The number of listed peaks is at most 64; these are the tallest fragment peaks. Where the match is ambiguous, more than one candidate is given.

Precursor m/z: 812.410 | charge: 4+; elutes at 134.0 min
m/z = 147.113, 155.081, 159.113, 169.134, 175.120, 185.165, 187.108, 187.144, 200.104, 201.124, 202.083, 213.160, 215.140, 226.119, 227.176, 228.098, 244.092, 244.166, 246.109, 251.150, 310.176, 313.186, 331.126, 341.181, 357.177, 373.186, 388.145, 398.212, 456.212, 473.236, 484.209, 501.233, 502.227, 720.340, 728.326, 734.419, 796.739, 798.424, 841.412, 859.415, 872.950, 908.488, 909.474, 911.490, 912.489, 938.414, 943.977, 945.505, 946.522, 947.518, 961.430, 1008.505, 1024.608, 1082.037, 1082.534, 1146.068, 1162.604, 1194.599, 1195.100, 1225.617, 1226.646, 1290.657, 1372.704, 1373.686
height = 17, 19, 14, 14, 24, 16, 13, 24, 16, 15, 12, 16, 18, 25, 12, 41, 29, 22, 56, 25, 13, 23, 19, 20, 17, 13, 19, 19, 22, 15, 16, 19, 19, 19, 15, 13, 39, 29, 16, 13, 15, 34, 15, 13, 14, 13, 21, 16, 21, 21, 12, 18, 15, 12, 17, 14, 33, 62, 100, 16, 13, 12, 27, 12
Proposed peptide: SGTIGSNELPGAFEAAGFHLNQHIYSM[+15.9949]IIR
Match confidence: probable, 90%
Competing matches: none
PTMs: oxidation on M27; Monoisotopic mass: 3245.5928 Da; Explained intensity: 55%; Precursor neutral mass: 3245.611 Da; Order taken from the database: S1-T3, I4-S6, N7-L9, G11-A12, G17-L20, N21-H23, Y25-I29
Peak assignments: 175.120 y1, 200.104 int(AAG), 226.119 int(PGA), 228.098 b3-H2O, 246.109 b3, 331.126 int(SNE), 341.181 b4-H2O, 357.177 int(NEL), 373.186 int(PGAF), 388.145 int(GSNE), 502.227 int(PGAFE), 728.326 b8-H2O, 734.419 y6-CH4SO, 796.739 y21^3+, 798.424 y6, 841.412 b9-H2O, 859.415 b9, 872.950 y14^2+, 911.490 y7, 912.489 y7 isotope, 943.977 y16^2+, 1008.505 y17^2+, 1082.037 y18^2+, 1082.534 y18^2+ isotope, 1146.068 y20^2+, 1162.604 y21-CH4SO^2+, 1194.599 y21^2+, 1195.100 y21^2+ isotope, 1290.657 y10, 1372.704 y24^2+

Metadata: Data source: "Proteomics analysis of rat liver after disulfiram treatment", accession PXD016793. The sample originates from Rattus norvegicus. The study asks how long-term dietary disulfiram changes the liver proteome in relation to its anti-obesity effects. Male Sprague-Dawley rats were fed standard diet alone or supplemented with a low or high dose of disulfiram for 12 weeks (8 per group). Livers were analysed by label-free proteomics. Experimental condition: strain: Sprague-Dawley; material: liver; treatment: none (standard diet alone); dose: 0 mg/kg body weight; medium: standard diet; time: 12 weeks. The proteins were cleaved with trypsin. The instrument in this experiment was Q Exactive; ions were fragmented by HCD.